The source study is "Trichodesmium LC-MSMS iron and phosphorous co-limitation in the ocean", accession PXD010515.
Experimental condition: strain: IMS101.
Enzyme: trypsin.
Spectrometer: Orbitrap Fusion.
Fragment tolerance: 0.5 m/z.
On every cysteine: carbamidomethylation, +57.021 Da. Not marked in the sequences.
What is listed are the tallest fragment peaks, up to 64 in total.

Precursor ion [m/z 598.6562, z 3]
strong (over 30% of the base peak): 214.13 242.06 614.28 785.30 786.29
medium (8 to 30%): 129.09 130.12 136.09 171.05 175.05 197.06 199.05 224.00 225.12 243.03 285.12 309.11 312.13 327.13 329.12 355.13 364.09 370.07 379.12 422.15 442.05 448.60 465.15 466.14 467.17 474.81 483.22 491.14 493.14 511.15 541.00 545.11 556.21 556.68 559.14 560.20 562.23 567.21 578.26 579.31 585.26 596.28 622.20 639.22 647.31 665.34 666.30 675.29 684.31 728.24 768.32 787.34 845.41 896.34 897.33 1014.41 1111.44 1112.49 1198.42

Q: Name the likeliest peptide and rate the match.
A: QIIQLSPTQPEHFQK
Certainty: near certain

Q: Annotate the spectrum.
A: {"a2": 214.13, "b2": 242.06, "a3": 327.13, "b3": 355.13, "y3": 422.15, "b4-H2O": 465.15, "b4": 483.22, "y9++": 556.68, "y4": 559.14, "y4 isotope": 560.20, "b5-H2O": 578.26, "b5": 596.28, "b6-H2O": 665.34, "y6": 785.30, "y6 isotope": 786.29, "y7-NH3": 896.34, "y8": 1014.41, "y9": 1111.44, "y9 isotope": 1112.49, "y10": 1198.42}

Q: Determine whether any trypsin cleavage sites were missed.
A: Missed cleavages: none.